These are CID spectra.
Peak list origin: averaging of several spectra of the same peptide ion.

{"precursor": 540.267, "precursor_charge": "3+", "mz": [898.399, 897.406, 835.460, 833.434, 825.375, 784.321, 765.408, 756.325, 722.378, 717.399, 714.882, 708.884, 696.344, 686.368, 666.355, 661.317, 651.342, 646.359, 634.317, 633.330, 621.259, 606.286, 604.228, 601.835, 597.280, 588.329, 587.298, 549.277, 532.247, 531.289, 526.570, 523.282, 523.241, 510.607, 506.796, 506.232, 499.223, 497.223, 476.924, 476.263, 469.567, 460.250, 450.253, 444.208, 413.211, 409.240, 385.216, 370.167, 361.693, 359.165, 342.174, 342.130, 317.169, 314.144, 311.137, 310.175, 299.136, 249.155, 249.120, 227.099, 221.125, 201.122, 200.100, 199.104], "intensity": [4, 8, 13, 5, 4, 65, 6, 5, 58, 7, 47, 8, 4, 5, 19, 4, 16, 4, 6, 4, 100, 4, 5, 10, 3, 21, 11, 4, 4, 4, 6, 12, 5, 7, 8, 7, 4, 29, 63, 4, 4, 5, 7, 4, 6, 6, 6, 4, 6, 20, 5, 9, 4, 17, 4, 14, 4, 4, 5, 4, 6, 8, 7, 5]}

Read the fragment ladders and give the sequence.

Precursor: m/z 540.267; charge: 3+; neutral mass: 1617.779 Da.

The y ladder begins at 19.018 (water plus a proton) and is read from the C-terminus:
y2 310.175: +291.157 = a mass that would fit K + Y
y3 409.240: +99.065 = V
y4 523.282: +114.042 = N
y5 651.342: +128.060 = Q
y6 722.378: +71.036 = A
y7 835.460: +113.082 = L/I
From the final y ion to the full peptide (MH+): 783.33 = an open gap

The b ions, taken from the N-terminus, build up from a proton (1.007):
b(n) 359.165: +358.158 = an open gap
b(n) 506.232: +147.067 = F
b(n) 621.259: +115.027 = D
b(n) 784.321: +163.062 = Y
b(n) 897.406: +113.085 = L/I

From these steps alone: (358.158 Da)FDYLAQNV(291.157 Da). Leu and Ile weigh the same, so both are written L.

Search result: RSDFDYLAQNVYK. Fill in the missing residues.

RSD accounts for the 358.158 gap (calc. 358.160).
YK accounts for the 291.157 gap (calc. 291.158).
Peptide mass: 1617.779 Da (calculated).

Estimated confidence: almost certain, 99%
What each peak is: y2 = 310.18; y3 = 409.24; y4 = 523.28; y5 = 651.34; y6 = 722.38; y6++ = 361.69; y7 = 835.46; b3 = 359.17; b4 = 506.23; b5 = 621.26; b5++ = 311.14; b6 = 784.32; b7 = 897.41; y5-NH3 = 634.32; b5-NH3 = 604.23; a6 = 756.33; internal AQ = 200.10; internal AQN = 314.14; internal QNV = 342.17; internal AQNV = 413.21; b7 isotope = 898.40